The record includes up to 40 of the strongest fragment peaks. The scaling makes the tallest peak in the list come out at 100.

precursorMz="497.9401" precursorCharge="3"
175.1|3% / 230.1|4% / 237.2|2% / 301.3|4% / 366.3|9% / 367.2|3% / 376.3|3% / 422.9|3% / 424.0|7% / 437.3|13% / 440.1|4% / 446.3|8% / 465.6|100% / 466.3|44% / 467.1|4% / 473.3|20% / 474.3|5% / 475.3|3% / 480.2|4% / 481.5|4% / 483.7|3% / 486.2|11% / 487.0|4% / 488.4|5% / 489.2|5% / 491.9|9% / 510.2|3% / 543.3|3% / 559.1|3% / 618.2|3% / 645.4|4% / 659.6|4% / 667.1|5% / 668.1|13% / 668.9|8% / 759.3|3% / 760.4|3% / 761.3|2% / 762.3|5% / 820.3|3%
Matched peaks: y1 = 376.3 | b7-18^2 = 437.3 | b7^2 = 446.3 | y2 = 473.3 | y2 isotope = 474.3 | prec-18^3 = 491.9 | b8^2 = 510.2 | b4 = 618.2 | b6 = 762.3
Top hit: (+229.16)-TASEGSEQPK(+229.16)
Probability: 90%
Elemental formula: C57[13C]8H108N14[15N]2O23
Calculated mass: 1490.7982 Da
Share of listed intensity explained: 20%
Cleavages seen: 5 of 9
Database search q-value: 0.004
Protein: Bridging integrator 2 (BIN2, Q9UBW5)
Position in protein: 393-402
Observed mass: 1490.798 Da
Residues whose order the peaks leave open: T1-E4, G5-S6

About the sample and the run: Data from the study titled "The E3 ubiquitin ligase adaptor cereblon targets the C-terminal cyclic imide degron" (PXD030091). Organisms in this study: Homo sapiens and Bos taurus. The sample: strain: MM.1S; material: cells. The protein sample was treated with trypsin for digestion. Tandem mass spectra were obtained on Orbitrap Fusion Lumos by means of CID fragmentation. Expect fragment mass errors of up to 0.5 m/z.